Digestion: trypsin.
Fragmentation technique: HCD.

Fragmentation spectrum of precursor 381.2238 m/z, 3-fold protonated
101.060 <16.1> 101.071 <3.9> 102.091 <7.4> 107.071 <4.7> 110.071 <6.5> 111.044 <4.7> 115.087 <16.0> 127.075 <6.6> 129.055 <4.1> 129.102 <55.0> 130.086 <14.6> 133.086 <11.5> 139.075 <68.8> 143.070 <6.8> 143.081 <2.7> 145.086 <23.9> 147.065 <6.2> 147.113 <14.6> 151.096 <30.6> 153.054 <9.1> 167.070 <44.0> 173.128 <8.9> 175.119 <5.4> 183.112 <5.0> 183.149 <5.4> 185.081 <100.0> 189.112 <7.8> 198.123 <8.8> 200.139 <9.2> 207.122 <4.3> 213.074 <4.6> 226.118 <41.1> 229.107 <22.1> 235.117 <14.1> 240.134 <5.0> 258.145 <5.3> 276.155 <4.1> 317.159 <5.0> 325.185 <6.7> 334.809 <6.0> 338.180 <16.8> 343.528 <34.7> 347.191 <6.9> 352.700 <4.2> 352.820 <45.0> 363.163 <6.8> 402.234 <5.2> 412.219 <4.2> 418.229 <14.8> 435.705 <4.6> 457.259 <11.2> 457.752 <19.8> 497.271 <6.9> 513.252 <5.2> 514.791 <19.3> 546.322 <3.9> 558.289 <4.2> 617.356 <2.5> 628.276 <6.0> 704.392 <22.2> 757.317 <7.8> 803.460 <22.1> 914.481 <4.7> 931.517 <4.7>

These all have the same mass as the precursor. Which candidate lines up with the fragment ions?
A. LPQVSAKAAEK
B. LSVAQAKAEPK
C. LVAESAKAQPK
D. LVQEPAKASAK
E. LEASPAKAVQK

Answer: A, LPQVSAKAAEK. Matching b and y ions: 12 for A, 2 for B, 2 for C, 2 for D and 2 for E.

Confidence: 99%
Ions assigned: 129.102 [y_1-H2O], 343.528 [y_10+++], 704.392 [y_7], 803.460 [y_8], 457.752 [y_9-NH3++], 514.791 [y_10++], 418.229 [y_4], 130.086 [y_1-NH3], 147.113 [y_1], 457.259 [y_9-H2O++], 347.191 [y_3], 325.185 [internal-PQV], 183.149 [a_2], 258.145 [y_2-H2O], 402.234 [y_8++], 931.517 [y_9], 352.700 [y_7++], 412.219 [internal-PQVS], 276.155 [y_2], 546.322 [y_5], 101.071 [Imm-Q], 617.356 [y_6]